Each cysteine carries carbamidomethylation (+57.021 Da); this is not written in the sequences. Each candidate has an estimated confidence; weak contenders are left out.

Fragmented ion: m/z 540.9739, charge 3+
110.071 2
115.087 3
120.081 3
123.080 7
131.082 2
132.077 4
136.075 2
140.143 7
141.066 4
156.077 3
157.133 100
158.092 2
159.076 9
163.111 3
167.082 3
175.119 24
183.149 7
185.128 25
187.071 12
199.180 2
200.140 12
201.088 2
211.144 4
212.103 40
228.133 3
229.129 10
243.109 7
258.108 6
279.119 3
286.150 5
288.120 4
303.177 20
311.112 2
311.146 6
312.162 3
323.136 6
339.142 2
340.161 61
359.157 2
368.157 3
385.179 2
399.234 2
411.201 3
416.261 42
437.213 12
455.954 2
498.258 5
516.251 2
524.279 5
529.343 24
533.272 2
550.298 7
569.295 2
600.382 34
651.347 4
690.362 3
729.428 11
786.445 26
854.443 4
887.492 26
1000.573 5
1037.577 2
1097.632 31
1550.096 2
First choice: AIPNQPLTGEALLQR (secure, 99%)
Elemental formula: C71H121N21O22
Theoretical neutral mass: 1619.8995 Da
Explained intensity: 84%
Backbone bonds with an ion: 11 of 14
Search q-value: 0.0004
Protein match: SpoVT-AbrB domain-containing protein (Synpcc7942_2255, Q31KY4)
Species: Synechococcus elongatus
Order not shown by the fragments: A1-I2, P3-Q5
Annotation: {"175.119": "y1", "303.177": "y2", "416.261": "y3", "529.343": "y4", "600.382": "y5", "729.428": "y6", "786.445": "y7", "887.492": "y8", "1000.573": "y9", "1097.632": "y10", "185.128": "b2", "524.279": "b5", "158.092": "y1-NH3", "286.150": "y2-NH3", "399.234": "y3-NH3", "157.133": "a2", "131.082": "TG-CO internal", "141.066": "TG-H2O internal", "159.076": "TG internal", "183.149": "IP-CO internal", "187.071": "GE internal", "201.088": "EA internal", "211.144": "IP internal", "212.103": "PN internal", "243.109": "NQ internal", "258.108": "GEA internal", "288.120": "TGE internal", "340.161": "PNQ internal", "359.157": "TGEA internal", "437.213": "PNQP internal", "498.258": "PLTGE internal", "550.298": "PNQPL internal", "569.295": "PLTGEA internal", "651.347": "PNQPLT internal"}

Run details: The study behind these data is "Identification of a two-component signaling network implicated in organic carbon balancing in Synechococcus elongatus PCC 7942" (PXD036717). The analysed material came from Synechococcus elongatus PCC 7942 = FACHB-805. The sample: strain: PCC 7942; material: cells; genotype: sucrose export strain (CscB-SPS); extract: streptavidin-enriched biotinylated proteins; comparison: CikB-APEX2 bait versus parent strain without fusion. Peptides were generated by digestion with trypsin. The measurements were made on Q Exactive. Multiply charged fragments may be listed at their singly charged m/z, since the data were charge-deconvoluted.